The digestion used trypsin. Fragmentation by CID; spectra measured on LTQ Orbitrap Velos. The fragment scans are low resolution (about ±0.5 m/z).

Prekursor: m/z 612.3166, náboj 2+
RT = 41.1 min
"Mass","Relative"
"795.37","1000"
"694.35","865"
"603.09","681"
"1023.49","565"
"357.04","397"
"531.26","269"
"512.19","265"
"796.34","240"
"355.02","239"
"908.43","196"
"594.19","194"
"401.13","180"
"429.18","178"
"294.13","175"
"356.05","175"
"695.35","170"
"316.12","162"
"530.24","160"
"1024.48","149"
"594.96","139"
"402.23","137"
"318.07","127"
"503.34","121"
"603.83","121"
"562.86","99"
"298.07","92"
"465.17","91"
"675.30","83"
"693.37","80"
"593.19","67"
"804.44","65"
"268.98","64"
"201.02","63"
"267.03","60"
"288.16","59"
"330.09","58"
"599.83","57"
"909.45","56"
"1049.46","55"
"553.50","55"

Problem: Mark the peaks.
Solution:
- b2, 201.02
- b3-H2O, 298.07
- b3, 316.12
- a4, 401.13
- y3, 402.23
- b4, 429.18
- y8-H2O++, 503.34
- y8++ or b5-H2O, 512.19
- b5, 530.24
- y4, 531.26
- y9++, 562.86
- p-H2O++, 603.09
- b6-H2O, 675.30
- b6, 693.37
- y5, 694.35
- y5 13C, 695.35
- y6, 795.37
- y6 13C, 796.34
- b7-H2O, 804.44
- y7, 908.43
- y7 13C, 909.45
- y8, 1023.49
- y8 13C, 1024.48
- b9, 1049.46

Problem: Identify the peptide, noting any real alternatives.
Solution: VTDLTYENIR
Match confidence: almost certain, 99%

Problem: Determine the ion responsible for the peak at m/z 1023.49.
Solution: m/z 1023.49 is y8: the last 8 residues (DLTYENIR), charge 1+.

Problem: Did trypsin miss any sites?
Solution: No site was missed.

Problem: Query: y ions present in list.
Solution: y3, y4, y5, y6, y7, y8 and y9.

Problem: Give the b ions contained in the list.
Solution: b2, b3, b4, b5, b6 and b9.